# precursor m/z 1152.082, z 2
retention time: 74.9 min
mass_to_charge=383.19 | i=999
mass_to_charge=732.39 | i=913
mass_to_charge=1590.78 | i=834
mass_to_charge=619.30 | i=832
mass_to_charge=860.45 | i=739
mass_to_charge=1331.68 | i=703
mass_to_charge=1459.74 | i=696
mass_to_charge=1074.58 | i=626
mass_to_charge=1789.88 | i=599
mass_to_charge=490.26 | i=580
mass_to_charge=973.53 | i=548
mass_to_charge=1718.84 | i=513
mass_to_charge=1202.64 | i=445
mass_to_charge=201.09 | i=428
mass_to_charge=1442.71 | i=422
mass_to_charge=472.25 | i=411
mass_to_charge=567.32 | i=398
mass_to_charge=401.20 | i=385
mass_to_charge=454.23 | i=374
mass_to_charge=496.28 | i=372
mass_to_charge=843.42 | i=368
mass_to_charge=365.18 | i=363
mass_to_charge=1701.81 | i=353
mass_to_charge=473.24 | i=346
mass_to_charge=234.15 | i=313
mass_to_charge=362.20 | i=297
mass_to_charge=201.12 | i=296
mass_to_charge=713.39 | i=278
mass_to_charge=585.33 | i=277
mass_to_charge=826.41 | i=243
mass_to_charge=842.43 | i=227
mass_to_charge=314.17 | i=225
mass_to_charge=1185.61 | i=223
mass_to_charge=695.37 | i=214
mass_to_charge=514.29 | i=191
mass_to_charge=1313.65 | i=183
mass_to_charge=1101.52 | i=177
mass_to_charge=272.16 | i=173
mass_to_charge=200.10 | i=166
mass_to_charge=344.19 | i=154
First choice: EALSLAQMQEQTLQLEQQSK - 0.99
From protein: ATPase family AAA domain-containing protein 3A (Atad3a, Q925I1)
Residues: 72-91
Order taken from the database: E1-A2, S19-K20
What each peak is: internal AQ (200.10), b2 (201.09), internal LS (201.12), y2 (234.15), internal ALS (272.16), b3 (314.17), y3-H2O (344.19), y3 (362.20), b4-H2O (383.19), b4 (401.20), y4-NH3 (473.24), y4 (490.26), b5-H2O (496.28), b5 (514.29), b6-H2O (567.32), b6 (585.33), y5 (619.30), b7-H2O (695.37), b7 (713.39), y6 (732.39), b8-H2O (826.41), y7-H2O (842.43), y7-NH3 (843.42), y7 (860.45), y8 (973.53), y9 (1074.58), b10 (1101.52), y10-NH3 (1185.61), y10 (1202.64), y11 (1331.68), y12-NH3 (1442.71), y12 (1459.74), y13 (1590.78), y14-NH3 (1701.81), y14 (1718.84), y15 (1789.88)

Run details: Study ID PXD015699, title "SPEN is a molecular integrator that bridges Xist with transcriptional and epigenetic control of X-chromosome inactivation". Source species: Mus musculus. Sample details: material: nuclear extract; extract: GFP-trap immunoprecipitate. Peptides were produced with trypsin as the protease. Spectra from Q Exactive HF-X, fragmentation method HCD.